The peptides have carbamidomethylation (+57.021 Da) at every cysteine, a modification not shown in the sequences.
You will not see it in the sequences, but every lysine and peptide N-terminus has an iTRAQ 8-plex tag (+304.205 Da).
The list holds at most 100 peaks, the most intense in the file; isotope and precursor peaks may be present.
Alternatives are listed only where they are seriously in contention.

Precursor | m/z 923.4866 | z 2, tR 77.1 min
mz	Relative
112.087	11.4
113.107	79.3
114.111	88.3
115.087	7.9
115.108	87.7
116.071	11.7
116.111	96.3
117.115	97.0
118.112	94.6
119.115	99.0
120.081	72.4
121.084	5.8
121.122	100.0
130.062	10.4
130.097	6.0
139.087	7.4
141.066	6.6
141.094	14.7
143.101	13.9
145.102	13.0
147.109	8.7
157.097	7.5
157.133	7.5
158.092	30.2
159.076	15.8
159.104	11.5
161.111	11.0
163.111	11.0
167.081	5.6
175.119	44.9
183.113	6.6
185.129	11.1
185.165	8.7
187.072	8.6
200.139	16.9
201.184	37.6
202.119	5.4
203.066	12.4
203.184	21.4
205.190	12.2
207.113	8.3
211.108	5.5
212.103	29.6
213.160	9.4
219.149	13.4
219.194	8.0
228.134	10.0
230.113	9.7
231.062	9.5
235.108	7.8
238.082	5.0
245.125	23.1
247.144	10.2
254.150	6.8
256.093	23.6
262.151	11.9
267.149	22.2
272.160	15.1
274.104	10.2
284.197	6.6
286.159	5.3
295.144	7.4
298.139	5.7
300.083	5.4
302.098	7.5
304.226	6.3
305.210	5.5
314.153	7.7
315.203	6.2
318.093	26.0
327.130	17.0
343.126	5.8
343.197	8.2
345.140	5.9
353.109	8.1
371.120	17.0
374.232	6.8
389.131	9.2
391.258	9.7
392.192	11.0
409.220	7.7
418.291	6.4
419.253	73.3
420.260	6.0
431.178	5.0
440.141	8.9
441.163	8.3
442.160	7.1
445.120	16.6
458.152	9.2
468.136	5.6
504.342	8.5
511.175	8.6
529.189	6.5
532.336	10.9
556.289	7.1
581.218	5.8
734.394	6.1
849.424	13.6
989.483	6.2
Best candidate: NLSDDASALVFFSR
Probability: 99%
PTMs: only the fixed ones
Error: +0.6 ppm
Explained intensity: 64%
Bonds covered: 8 of 13
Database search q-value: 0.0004
Observed mass: 1844.959 Da
Peak assignments: imm. R-NH3 112.087, reporter ion 113.107, reporter ion 114.111, reporter ion 115.108, reporter ion 116.111, reporter ion 117.115, reporter ion 118.112, reporter ion 119.115, reporter ion 121.122, y1-NH3+ 158.092, y1+ 175.119, internal ASA-H2O 212.103, internal ASA 230.113, y2-NH3+ 245.125, internal SAL-H2O 254.150, internal DAS-H2O 256.093, y2+ 262.151, internal SAL 272.160, internal DAS 274.104, internal ALV 284.197, internal SDD-H2O 300.083, internal DDA 302.098, intact tag 305.210, internal SDD 318.093, internal ASAL 343.197, internal DASA 345.140, internal SDDA 389.131, a1+ 391.258, y3-NH3+ 392.192, y3+ 409.220, b1+ 419.253, b1+ iso1 420.260, internal LSDD 431.178, a2+ 504.342, b2+ 532.336, y4+ 556.289, b4+ 734.394, b5+ 849.424, b7-H2O+ 989.483

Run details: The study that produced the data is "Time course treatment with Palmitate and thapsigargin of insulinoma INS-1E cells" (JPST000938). The analysed material came from Rattus rattus. Conditions of this sample: material: INS-1E insulinoma cells; strain: INS-1E. Cleavage enzyme: trypsin. Fragmentation: HCD; instrument: LTQ Orbitrap Velos.